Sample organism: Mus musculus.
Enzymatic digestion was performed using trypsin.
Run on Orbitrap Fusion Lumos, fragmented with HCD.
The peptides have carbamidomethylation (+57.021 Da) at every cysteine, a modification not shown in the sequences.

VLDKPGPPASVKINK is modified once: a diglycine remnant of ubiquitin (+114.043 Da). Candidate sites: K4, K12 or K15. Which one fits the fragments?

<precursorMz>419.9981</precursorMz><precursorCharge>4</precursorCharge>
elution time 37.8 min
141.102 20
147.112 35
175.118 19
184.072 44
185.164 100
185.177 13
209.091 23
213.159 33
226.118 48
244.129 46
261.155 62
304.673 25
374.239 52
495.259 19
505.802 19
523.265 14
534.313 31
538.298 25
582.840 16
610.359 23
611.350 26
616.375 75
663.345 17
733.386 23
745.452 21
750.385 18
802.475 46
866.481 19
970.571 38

Placement on K12 fits y1 at 147.112 and y3 at 374.239; placement on K15 does not. ion(s): y4 at 616.375, y6 at 802.475 and y8 at 970.571 | fits: K12 | does not fit: K4. The modified site is K12, giving VLDKPGPPASVK[GG]INK.

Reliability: very strong
Ions assigned: 185.164 = a2; 616.375 = y4; 261.155 = y2; 374.239 = y3; 244.129 = y2-NH3; 802.475 = y6; 970.571 = y8; 147.112 = y1; 213.159 = b2; 534.313 = y9^2; 611.350 = y11^2; 610.359 = b6